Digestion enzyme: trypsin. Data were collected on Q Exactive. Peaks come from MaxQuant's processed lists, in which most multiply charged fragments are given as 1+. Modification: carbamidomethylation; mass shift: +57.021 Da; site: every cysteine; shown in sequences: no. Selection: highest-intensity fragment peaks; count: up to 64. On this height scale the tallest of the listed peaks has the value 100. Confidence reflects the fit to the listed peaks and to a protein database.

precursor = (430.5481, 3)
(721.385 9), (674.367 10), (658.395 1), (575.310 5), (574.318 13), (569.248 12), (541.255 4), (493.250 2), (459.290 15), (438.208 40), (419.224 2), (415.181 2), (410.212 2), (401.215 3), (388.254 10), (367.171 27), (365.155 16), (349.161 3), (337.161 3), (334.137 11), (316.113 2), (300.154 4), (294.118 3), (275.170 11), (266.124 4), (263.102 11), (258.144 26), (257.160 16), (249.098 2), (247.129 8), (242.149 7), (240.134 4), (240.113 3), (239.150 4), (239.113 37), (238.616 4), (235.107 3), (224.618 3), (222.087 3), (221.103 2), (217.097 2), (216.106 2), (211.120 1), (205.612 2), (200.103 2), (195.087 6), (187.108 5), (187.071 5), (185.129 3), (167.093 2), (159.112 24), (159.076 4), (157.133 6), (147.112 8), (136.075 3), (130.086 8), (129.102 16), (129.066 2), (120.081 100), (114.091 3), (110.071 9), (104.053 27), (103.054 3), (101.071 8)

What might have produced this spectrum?
THQAMFDAIQK (very high)

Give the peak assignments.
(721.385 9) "y6", (674.367 10) "n/a", (658.395 1) "n/a", (575.310 5) "n/a", (574.318 13) "y5", (569.248 12) "b5", (541.255 4) "a5", (493.250 2) "n/a", (459.290 15) "y4", (438.208 40) "b4", (419.224 2) "n/a", (415.181 2) "n/a", (410.212 2) "a4", (401.215 3) "n/a", (388.254 10) "y3", (367.171 27) "b3", (365.155 16) "n/a", (349.161 3) "b3-H2O", (337.161 3) "internal HQA", (334.137 11) "internal FDA", (316.113 2) "n/a", (300.154 4) "internal DAI", (294.118 3) "n/a", (275.170 11) "y2", (266.124 4) "internal HQ", (263.102 11) "internal FD", (258.144 26) "y2-NH3", (257.160 16) "y2-H2O", (249.098 2) "n/a", (247.129 8) "n/a", (242.149 7) "internal IQ", (240.134 4) "n/a", (240.113 3) "n/a", (239.150 4) "n/a", (239.113 37) "b2", (238.616 4) "n/a", (235.107 3) "internal FD-CO", (224.618 3) "n/a", (222.087 3) "n/a", (221.103 2) "b2-H2O", (217.097 2) "n/a", (216.106 2) "n/a", (211.120 1) "a2", (205.612 2) "n/a", (200.103 2) "internal QA", (195.087 6) "n/a", (187.108 5) "n/a", (187.071 5) "internal DA", (185.129 3) "internal AI", (167.093 2) "n/a", (159.112 24) "n/a", (159.076 4) "internal DA-CO", (157.133 6) "internal AI-CO", (147.112 8) "y1", (136.075 3) "n/a", (130.086 8) "y1-NH3", (129.102 16) "y1-H2O", (129.066 2) "n/a", (120.081 100) "immonium F", (114.091 3) "n/a", (110.071 9) "immonium H", (104.053 27) "immonium M", (103.054 3) "n/a", (101.071 8) "immonium Q"

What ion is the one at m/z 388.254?
m/z 388.254 = y3; the last 3 residues (IQK), charge 1+.

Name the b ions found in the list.
b2, b3, b4 and b5.

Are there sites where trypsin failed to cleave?
None present.

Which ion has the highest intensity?
The peak at m/z 120.081 comes from immonium F, that is, the immonium ion of phenylalanine.